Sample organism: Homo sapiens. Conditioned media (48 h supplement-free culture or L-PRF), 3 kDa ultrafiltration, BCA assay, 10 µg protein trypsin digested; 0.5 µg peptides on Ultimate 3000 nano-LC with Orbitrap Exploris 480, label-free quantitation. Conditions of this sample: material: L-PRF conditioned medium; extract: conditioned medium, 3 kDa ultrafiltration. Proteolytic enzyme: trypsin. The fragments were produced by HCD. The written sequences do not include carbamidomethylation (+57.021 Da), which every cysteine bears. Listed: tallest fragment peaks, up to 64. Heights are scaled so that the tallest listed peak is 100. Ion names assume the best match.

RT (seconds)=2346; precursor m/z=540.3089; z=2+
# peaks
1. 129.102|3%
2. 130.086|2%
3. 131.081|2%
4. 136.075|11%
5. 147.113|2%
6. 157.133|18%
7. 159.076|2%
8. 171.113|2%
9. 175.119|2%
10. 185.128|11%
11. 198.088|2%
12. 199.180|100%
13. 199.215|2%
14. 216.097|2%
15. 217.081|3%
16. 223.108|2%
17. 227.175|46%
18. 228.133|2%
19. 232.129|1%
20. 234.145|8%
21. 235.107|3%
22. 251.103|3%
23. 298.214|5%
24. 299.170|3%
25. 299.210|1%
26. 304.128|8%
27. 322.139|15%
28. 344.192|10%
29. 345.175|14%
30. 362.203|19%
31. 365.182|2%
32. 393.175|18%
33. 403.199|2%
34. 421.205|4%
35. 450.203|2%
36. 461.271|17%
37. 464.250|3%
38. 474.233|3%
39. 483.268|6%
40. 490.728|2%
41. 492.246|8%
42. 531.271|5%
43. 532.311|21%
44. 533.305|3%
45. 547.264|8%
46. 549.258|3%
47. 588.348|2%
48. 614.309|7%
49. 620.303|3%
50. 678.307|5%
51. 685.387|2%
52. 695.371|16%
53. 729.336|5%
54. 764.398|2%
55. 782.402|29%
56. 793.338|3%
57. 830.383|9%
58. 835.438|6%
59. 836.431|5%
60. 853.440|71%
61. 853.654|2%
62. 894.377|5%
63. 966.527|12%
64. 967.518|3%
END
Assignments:
  129.10 y1-H2O
  130.09 y1-NH3
  131.08 int(AS-CO)
  136.08 imm. Y
  147.11 y1
  157.13 int(LA-CO)
  159.08 int(AS)
  171.11 int(AV)
  185.13 int(LA)
  198.09 int(QS-H2O)
  199.18 a2
  216.10 int(QS)
  223.11 int(SY-CO)
  227.18 b2
  228.13 int(VQ)
  234.15 y2
  235.11 int(YA)
  251.10 int(SY)
  298.21 b3
  299.17 int(AVQ)
  304.13 int(ASY-H2O)
  322.14 int(ASY)
  344.19 y3-H2O
  345.18 y3-NH3
  362.20 y3
  393.18 int(ASYA)
  421.21 int(SYAV)
  461.27 y4
  532.31 y5
  695.37 y6
  764.40 y7-H2O
  782.40 y7
  835.44 y8-H2O
  853.44 y8
  966.53 y9
Putative peptide: LLASYAVQSK
Confidence: 0.99
Other possibilities: none found
Modifications: none
Chemical formula: C49H82N12O15
Precursor mass error: +0.9 ppm
Share of listed intensity explained: 82%
Bonds covered: 9 of 9
Protein: Moesin (MSN, P26038)
Position in protein: 124-133
Taxon: Homo sapiens
Observed mass: 1078.603 Da
Specificity: one end was not made by the enzyme